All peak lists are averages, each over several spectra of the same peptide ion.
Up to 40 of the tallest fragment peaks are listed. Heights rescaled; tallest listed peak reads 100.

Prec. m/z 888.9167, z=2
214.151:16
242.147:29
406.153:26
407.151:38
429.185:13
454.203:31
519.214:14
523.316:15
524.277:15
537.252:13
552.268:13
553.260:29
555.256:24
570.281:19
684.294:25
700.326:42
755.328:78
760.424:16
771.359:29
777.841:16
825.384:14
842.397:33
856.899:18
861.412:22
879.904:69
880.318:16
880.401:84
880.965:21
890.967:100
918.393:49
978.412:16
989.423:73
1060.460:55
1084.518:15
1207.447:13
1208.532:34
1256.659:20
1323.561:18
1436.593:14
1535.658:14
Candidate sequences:
  QIVNDFAAYAETC[Carbamidomethyl]FK - 0.99
PTMs: carbamidomethylation on C13
Calculated mass: 1775.8189 Da
Share of listed intensity explained: 61%
Backbone bonds with an ion: 10 of 14
Annotation: 214.151 = a(2), 242.147 = b(2), 454.203 = y(3), 552.268 = b(5)-H2O, 553.260 = b(5)-NH3, 555.256 = y(4), 570.281 = b(5), 684.294 = y(5), 700.326 = b(6)-NH3, 755.328 = y(6), 771.359 = b(7)-NH3, 842.397 = b(8)-NH3, 879.904 = parent-H2O++, 880.401 = parent-NH3++, 918.393 = y(7), 989.423 = y(8), 1060.460 = y(9), 1436.593 = y(12), 1535.658 = y(13)

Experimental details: The sample is from Zea mays. How were the ions fragmented? By CID.